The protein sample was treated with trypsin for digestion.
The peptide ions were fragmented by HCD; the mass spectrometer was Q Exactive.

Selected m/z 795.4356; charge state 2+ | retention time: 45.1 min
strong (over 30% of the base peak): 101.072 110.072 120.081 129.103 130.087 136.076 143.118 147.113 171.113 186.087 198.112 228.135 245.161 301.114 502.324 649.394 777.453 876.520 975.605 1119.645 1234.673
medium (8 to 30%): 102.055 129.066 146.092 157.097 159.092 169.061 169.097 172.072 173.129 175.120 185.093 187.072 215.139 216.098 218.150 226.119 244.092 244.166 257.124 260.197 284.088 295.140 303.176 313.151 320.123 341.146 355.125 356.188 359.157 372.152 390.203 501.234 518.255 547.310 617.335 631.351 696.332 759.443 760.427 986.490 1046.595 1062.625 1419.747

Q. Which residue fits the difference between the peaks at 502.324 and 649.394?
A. The spacing comes out at 147.070. That corresponds to phenylalanine (F), residue mass 147.068.

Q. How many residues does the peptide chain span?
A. 14 residues long.

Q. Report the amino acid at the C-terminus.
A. K (lysine).

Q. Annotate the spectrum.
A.
mz,ion
101.072,Imm-Q
120.081,Imm-F
129.066,internal AG
129.103,y1-H2O
130.087,y1-NH3
143.118,a2
147.113,y1
171.113,b2
186.087,internal GQ
216.098,internal QD-CO
228.135,b3
244.092,internal QD
257.124,internal AGQ
260.197,y2
301.114,internal GQD
359.157,internal DGSV
372.152,internal AGQD
390.203,internal FK[+114.0317]
502.324,y3
617.335,internal VQFK[+114.0317]
649.394,y4
696.332,b8-H2O
760.427,y5-NH3
777.453,y5
876.520,y6
1062.625,y8
1119.645,y9
1234.673,y10
1419.747,y12

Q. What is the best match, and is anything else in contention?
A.
1. VAGQDGSVVQFK[+114.0317]IK	90%

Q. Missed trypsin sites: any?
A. The peptide contains none.

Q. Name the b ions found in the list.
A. b2 and b3.